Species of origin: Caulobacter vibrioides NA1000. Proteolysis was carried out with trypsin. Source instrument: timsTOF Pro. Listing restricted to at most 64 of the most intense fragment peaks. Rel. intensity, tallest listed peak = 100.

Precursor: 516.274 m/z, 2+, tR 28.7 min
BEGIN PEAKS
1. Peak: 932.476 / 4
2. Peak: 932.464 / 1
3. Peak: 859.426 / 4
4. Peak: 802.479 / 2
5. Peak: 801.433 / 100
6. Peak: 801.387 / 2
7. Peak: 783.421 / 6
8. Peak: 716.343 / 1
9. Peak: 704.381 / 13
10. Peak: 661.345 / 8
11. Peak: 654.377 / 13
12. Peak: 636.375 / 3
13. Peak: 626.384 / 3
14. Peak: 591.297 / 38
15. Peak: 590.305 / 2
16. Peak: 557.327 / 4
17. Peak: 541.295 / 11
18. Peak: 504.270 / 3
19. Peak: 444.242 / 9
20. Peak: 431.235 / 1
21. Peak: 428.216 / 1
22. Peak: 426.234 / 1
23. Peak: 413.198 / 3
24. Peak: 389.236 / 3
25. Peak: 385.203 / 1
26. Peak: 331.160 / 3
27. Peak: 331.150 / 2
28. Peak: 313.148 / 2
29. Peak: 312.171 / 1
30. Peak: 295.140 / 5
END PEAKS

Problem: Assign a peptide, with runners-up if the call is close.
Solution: VMPISDKLE
P(correct): 99%

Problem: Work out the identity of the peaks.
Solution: 313.148 is int. SDK-H2O, 331.160 is int. SDK, 389.236 is y3, 444.242 is int. ISDK, 504.270 is y4, 541.295 is int. PISDK, 591.297 is y5, 654.377 is int. PISDKL, 704.381 is y6, 783.421 is y7-H2O, 801.433 is y7, 932.476 is y8

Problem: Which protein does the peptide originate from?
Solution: Tellurium resistance protein terC (CCNA_03796, A0A0H3CD83), residues 181 to 189.